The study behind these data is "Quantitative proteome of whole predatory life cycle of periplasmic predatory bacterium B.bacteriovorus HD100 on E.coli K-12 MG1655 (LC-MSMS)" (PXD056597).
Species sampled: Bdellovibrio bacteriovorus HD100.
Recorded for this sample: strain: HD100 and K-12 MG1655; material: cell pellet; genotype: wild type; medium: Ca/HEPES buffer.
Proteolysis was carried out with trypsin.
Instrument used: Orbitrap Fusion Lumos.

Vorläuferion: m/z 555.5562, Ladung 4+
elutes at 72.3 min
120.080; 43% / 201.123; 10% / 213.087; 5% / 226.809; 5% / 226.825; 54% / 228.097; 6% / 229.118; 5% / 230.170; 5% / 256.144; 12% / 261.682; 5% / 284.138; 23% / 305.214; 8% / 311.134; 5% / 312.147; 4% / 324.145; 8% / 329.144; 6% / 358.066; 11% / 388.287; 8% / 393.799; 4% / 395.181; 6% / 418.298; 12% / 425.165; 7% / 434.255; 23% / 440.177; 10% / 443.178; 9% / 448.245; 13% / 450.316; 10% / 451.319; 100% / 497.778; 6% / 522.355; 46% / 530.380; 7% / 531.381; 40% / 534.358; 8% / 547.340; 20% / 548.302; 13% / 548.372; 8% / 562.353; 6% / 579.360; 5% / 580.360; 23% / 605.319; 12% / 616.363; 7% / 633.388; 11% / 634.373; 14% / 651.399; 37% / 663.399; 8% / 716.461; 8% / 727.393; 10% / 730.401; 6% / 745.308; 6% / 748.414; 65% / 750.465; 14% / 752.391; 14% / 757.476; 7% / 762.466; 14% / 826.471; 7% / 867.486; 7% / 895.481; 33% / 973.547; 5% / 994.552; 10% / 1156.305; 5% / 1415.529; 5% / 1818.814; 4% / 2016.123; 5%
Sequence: (tmtpro)-ELSNFVTGSTEVEAK(tmtpro)
P(correct): 99%
Alternatives: n/a
PTMs: a TMTpro tag on the N-terminus and a TMTpro tag on K15; Mass error: -1.0 ppm; Intensity explained: 52%; Backbone bonds with an ion: 10 of 14; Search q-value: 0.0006; Taxon: Bdellovibrio bacteriovorus; Observed mass: 2218.196 Da; Order not fixed by the main ion series: T7-E11
Ions assigned:
451.319: y1
522.355: y2
261.682: y2++
651.399: y3
750.465: y4
434.255: b1
547.340: b2
634.373: b3
748.414: b4
895.481: b5
994.552: b6
633.388: y3-H2O
727.393: y11-H2O++
616.363: b3-H2O
730.401: b4-H2O
867.486: a5
201.123: int. LS
229.118: int. EV
120.080: Imm-F
305.214: intact tag